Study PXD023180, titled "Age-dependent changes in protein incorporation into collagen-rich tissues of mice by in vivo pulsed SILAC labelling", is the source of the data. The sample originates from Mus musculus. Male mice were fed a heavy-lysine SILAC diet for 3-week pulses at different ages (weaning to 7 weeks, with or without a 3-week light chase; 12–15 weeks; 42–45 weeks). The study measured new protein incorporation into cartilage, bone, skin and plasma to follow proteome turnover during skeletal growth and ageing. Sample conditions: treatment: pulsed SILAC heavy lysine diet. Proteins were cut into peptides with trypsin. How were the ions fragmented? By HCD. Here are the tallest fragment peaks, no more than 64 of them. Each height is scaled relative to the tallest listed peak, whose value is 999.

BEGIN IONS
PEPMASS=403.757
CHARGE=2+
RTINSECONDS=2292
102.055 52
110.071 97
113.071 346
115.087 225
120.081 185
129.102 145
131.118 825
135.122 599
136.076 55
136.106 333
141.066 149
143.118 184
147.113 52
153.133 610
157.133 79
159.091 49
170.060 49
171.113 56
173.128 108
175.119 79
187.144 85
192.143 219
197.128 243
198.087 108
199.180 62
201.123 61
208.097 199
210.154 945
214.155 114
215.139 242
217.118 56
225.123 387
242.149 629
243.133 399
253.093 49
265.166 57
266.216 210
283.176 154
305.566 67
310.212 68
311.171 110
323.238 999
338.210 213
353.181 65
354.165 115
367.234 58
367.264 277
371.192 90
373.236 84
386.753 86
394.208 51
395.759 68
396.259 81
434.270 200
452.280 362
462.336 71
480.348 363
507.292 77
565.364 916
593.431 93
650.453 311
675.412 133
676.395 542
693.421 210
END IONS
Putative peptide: IQLEGLK(+6) (confidence 55%); QILEGLK(+6) (confidence 20%); other (confidence 25%)
Two adjacent residues could be the other way round.
Precursor neutral mass: 805.499 Da
Matched peaks (best match): 102.055 imm. E | 135.122 y1-H2O | 136.106 y1-NH3 | 143.118 int GL-CO | 153.133 y1 | 171.113 int GL | 214.155 a2 | 215.139 int LE-CO | 225.123 b2-NH3 | 242.149 b2 | 243.133 int LE | 266.216 y2 | 323.238 y3 | 338.210 b3-NH3 | 353.181 int QLE-H2O | 371.192 int QLE | 434.270 y4-H2O | 452.280 y4 | 565.364 y5 | 675.412 y6-H2O | 676.395 y6-NH3 | 693.421 y6